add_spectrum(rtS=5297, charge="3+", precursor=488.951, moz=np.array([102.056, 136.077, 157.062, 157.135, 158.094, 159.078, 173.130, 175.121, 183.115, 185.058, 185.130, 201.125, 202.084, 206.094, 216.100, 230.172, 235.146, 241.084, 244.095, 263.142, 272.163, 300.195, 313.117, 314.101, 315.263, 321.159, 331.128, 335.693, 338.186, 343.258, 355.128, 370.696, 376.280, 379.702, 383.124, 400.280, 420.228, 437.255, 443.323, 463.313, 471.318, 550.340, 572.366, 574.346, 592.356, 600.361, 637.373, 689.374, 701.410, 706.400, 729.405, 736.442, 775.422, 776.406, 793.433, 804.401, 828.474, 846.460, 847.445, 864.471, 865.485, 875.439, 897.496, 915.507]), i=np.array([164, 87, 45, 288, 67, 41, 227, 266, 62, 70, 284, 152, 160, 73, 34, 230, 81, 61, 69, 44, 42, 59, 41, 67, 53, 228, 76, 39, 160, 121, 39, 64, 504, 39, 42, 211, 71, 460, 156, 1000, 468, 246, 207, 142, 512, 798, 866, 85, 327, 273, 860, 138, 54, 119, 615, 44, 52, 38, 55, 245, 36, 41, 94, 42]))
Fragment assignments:
637.373 y_5
729.405 b_5
600.361 b_4
471.318 b_3
437.255 y_3
701.410 a_5
175.121 y_1
550.340 y_4
230.172 whole tag
321.159 y_2-NH3
173.130 SI-CO internal
400.280 b_2
572.366 a_4
102.056 immonium E
338.186 y_2
443.323 a_3
201.125 SI internal
736.442 y_6
343.258 b_1
897.496 b_7-H2O
136.077 immonium Y
235.146 VY-CO internal
420.228 y_3-NH3
158.094 y_1-NH3
183.115 SI-H2O internal
300.195 VSI internal
315.263 a_1
828.474 b_6
263.142 VY internal
915.507 b_7
865.485 y_7
Ranked matches:
1. [TMT6plex]-LGAEEVSIVYR, 99%
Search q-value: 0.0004 | From protein: Glutamate synthase (NADPH), homotetrameric (Dhaf_3501, B8FQ58) | Observed mass: 1463.831 Da | Order not shown by the fragments: none

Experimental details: The sample material stems from Desulfitobacterium hafniense DCB-2. Sample details: strain: DCB-2; material: cells; extract: OFF-Gel peptide fraction; fraction: 02. Peptides were produced with trypsin as the protease. How were the spectra acquired? On Orbitrap Fusion Lumos, using HCD.